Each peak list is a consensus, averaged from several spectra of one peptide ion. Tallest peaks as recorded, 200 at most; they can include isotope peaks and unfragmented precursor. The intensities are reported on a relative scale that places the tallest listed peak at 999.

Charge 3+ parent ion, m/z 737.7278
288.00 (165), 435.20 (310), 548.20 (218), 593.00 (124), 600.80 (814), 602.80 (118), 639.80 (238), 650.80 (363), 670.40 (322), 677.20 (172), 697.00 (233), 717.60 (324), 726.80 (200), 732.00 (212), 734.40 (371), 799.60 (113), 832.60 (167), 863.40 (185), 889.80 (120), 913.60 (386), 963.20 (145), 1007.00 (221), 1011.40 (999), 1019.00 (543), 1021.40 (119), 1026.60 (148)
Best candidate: VVDPTTGEIVPLGAQGELM(ox)IR
How sure: 99%
Cleavages seen: 11 of 20 | Protein match: Medium-chain acyl-CoA ligase ACSF2, mitochondrial (acsf2, Q0P4F7)
Fragment assignments:
288.00	y2
435.20	y3
548.20	y4
600.80	y11^2
639.80	b13^2
650.80	y12^2
670.40	b7
677.20	y5
732.00	precursor-H2O^3
734.40	y6
799.60	y15^2 or b8
832.60	b17^2
1007.00	y19^2
1011.40	b10
1019.00	b20^2

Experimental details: The sample was sourced from Danio rerio. The experiment used CID for fragmentation. Fragment masses are of low resolution, good to about 0.5 m/z.